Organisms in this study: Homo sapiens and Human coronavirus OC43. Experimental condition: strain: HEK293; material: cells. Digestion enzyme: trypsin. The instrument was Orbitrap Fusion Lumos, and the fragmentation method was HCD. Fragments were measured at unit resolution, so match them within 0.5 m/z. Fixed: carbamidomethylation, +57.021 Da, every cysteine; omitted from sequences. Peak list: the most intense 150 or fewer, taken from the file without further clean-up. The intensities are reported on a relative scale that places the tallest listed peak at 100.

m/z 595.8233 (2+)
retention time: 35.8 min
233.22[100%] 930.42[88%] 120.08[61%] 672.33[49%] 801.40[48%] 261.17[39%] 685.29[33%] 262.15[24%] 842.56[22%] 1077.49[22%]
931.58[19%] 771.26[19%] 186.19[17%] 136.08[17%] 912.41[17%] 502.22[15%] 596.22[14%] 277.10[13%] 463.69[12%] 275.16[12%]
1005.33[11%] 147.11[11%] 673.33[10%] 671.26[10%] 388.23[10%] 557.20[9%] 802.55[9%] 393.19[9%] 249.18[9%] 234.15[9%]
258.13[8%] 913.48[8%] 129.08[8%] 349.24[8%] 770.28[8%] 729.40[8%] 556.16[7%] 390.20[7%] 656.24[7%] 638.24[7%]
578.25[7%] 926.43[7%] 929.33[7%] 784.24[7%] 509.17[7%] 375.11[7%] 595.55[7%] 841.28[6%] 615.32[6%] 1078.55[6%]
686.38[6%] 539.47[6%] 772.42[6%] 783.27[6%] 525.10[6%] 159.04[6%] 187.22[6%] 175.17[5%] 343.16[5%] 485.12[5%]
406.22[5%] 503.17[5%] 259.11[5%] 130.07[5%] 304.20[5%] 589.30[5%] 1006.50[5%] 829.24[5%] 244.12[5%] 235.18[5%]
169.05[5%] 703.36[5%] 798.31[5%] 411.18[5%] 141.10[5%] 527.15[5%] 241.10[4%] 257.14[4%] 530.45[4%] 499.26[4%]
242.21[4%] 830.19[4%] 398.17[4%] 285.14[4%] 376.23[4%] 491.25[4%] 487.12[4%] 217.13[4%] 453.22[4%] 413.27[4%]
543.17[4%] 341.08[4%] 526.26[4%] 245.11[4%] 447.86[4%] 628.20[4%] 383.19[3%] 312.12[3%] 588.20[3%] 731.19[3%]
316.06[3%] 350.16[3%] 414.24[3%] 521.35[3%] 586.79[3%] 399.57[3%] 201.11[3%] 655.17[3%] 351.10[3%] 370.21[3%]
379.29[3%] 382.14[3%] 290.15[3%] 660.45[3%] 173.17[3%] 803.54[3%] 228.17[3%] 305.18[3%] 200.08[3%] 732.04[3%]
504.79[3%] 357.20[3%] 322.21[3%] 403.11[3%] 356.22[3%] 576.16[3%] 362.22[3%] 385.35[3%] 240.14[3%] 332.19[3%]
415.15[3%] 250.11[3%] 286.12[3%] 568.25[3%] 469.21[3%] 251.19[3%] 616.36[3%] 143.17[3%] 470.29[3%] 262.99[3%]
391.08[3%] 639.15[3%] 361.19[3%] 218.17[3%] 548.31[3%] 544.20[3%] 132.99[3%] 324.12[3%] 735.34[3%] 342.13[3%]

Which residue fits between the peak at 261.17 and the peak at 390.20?
The peaks are 129.03 apart, matching glutamate (E) with residue mass 129.04.

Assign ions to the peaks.
147.11 = y1 +K, 275.16 = y2 +Q, 388.23 = y3 +I, 502.22 = y4 +N, 615.32 = y5 +L, 672.33 = y6 +G, 801.40 = y7 +E, 930.42 = y8 +E, 1077.49 = y9 +F, 261.17 = b2 +LF, 390.20 = b3 +E, 576.16 = b5 +EG, 257.14 = y2-H2O, 258.13 = y2-NH3, 370.21 = y3-H2O, 912.41 = y8-H2O, 671.26 = b6-H2O, 233.22 = a2, 362.22 = a3, 491.25 = a4, 120.08 = immonium F, 391.08 = b3 13C, 503.17 = y4 13C, 616.36 = y5 13C, 673.33 = y6 13C, 802.55 = y7 13C, 913.48 = y8-H2O 13C, 931.58 = y8 13C, 1078.55 = y9 13C

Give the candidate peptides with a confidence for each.
LFEEGLNIQK
Estimated probability: 0.99
Also possible: n/a

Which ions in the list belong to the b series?
b2, b3 and b5.